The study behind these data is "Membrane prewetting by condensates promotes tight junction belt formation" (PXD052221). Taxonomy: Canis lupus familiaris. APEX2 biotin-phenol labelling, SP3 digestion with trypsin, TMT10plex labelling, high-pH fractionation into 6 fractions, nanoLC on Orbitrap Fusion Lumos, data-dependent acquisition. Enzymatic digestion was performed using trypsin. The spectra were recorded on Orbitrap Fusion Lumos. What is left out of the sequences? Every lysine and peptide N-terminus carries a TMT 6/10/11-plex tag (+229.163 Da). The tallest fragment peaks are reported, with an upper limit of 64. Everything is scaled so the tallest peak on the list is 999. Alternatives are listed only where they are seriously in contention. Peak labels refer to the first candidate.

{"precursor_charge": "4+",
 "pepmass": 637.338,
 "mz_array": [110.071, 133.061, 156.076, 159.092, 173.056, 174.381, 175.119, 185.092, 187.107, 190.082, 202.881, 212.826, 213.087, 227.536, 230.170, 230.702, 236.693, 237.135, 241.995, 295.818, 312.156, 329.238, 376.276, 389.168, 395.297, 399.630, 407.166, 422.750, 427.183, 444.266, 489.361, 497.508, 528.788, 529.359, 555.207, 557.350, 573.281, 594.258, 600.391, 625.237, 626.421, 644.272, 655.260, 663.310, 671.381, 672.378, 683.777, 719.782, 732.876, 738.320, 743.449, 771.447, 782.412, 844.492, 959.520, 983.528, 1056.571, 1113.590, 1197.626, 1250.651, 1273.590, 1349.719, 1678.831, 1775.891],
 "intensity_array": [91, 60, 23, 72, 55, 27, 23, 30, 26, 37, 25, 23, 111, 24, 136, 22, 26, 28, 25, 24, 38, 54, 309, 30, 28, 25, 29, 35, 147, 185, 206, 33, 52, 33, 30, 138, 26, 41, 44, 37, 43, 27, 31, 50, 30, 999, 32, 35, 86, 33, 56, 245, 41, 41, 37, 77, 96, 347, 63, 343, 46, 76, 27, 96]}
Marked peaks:
m/z 376.276: y1 +K
m/z 489.361: y2 +L
m/z 626.421: y3 +H
m/z 844.492: y4 +W[+31.9898]
m/z 422.750: y4^2
m/z 959.520: y5 +D
m/z 1056.571: y6 +P
m/z 528.788: y6^2
m/z 1113.590: y7 +G
m/z 1250.651: y8 +H
m/z 1349.719: y9 +V
m/z 732.876: y10^2 +D
m/z 782.412: y11^2 +V
m/z 1678.831: y12 +D
m/z 1775.891: y13 +P
m/z 329.238: b1 +V
m/z 444.266: b2 +D
m/z 557.350: b3 +I
m/z 672.378: b4 +D
m/z 771.447: b5 +V
m/z 983.528: b7 +PD
m/z 1197.626: b9 +VD
m/z 529.359: a3
m/z 743.449: a5
m/z 185.092: internal PD-28
m/z 213.087: internal PD
m/z 237.135: internal VH
m/z 312.156: internal DVP
m/z 407.166: internal HGPD
m/z 427.183: internal DVPD
m/z 663.310: internal PDVDVH
m/z 110.071: immonium H
m/z 159.092: immonium W
m/z 230.170: intact tag
Rank 1: VDIDVPDVDVHGPDW[+31.9898]HLK - highly likely
Modifications: dioxidation on W15 | Elemental formula: C109[13C]8H178N26[15N]2O35 | Monoisotopic mass: 2545.3218 Da | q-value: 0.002 | Protein: AHNAK nucleoprotein (AHNAK, A0A8C0MJ24) | Location: 2870-2887 | Protein's organism: Canis lupus | Observed mass: 2545.323 Da | Order taken from the database: none